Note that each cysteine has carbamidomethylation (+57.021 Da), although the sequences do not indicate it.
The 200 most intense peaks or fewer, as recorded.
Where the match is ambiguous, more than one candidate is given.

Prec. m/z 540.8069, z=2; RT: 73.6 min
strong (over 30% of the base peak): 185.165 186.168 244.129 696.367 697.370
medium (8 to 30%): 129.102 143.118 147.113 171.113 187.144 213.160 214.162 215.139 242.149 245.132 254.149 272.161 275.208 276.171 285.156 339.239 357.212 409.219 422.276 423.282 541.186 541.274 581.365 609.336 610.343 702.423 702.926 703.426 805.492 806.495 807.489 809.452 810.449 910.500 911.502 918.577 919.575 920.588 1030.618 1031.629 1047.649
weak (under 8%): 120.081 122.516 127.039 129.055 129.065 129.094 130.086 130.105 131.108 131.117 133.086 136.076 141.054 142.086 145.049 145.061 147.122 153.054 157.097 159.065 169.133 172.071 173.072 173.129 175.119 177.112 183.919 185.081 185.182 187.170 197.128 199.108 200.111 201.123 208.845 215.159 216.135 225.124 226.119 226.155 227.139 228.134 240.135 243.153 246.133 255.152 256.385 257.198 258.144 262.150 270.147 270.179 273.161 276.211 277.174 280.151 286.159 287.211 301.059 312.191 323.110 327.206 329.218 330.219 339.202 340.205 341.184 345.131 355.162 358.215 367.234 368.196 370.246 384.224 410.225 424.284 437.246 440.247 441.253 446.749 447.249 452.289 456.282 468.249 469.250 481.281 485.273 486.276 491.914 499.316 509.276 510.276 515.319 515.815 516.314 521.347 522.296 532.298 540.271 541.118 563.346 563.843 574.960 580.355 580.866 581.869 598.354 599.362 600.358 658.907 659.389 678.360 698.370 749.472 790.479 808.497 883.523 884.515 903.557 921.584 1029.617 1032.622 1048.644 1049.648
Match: GLTISSLFSR
Posterior probability: 0.99
Mods: none; Elemental formula: C48H81N13O15; Share of listed intensity explained: 28%; Source protein: ADP-ribosylation factor 4 (ARF4, P18085); Location: 2-11; Species: Homo sapiens; Order not fixed by the main ion series: G1-L2, S6-L7
Peak assignments:
  120.081 immonium F
  143.118 a2
  171.113 b2
  175.119 y1
  254.149 b3-H2O
  255.152 b3-H2O 13C
  262.150 y2
  272.161 b3
  273.161 b3 13C
  367.234 b4-H2O
  409.219 y3
  410.225 y3 13C
  446.749 y8-H2O^2
  447.249 y8-H2O^2 13C
  532.298 precursor-NH3^2
  609.336 y5
  610.343 y5 13C
  678.360 y6-H2O
  696.367 y6
  697.370 y6 13C
  698.370 y6 13C2
  809.452 y7
  810.449 y7 13C
  910.500 y8
  911.502 y8 13C

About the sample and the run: Sampled organism(s): Homo sapiens. Experimental condition: strain: MDA-MB-231; material: cell lysate; treatment: IMP-1088 (NMT inhibitor); dose: 100 nM; time: 24 h; medium: low-glucose DMEM with 10% FBS; extract: no SrtA control, biotin peptide enrichment. Protein digestion was performed with trypsin. Note that the data were acquired on Q Exactive with HCD fragmentation.